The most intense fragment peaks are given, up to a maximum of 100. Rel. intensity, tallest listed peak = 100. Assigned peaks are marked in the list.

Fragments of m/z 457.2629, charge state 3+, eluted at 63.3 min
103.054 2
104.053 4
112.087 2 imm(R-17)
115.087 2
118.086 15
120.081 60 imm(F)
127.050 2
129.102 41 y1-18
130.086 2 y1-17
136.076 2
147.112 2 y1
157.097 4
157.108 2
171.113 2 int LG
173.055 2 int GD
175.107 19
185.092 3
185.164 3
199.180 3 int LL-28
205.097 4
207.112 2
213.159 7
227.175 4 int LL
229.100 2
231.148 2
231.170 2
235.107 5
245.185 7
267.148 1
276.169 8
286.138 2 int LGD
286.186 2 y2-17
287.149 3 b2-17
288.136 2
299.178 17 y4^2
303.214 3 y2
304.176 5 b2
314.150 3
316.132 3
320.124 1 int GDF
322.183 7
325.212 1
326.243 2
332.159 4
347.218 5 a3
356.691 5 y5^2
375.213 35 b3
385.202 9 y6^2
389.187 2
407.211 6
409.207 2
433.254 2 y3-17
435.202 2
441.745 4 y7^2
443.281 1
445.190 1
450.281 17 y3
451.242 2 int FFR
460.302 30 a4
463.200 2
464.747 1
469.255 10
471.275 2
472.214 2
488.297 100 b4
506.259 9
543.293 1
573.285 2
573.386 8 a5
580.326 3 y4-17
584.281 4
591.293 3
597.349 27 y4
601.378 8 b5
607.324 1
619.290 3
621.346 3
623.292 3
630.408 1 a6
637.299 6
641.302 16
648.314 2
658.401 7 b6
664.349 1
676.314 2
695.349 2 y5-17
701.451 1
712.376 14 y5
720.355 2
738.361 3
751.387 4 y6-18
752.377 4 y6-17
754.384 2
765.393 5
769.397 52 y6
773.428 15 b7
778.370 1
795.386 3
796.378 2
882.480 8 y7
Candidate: RFALLGDFFRK
Chance of being right: 99%
Alternatives: none found
Modifications: none | Molecular formula: C66H100N18O14 | Precursor mass error: +0.2 ppm | Protein: Cathelicidin antimicrobial peptide (CAMP, P49913) | Residues: 131-141 | Organism: Homo sapiens | Observed mass: 1368.767 Da | Residues the ladder does not order: R1-F2

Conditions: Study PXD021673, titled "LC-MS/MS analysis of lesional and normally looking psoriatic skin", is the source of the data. The sample comes from Homo sapiens. Conditions of this sample: material: healthy skin; clinical group: healthy volunteer. Enzyme used for proteolysis: trypsin. Peptides were fragmented with HCD and the spectra were recorded on Q Exactive.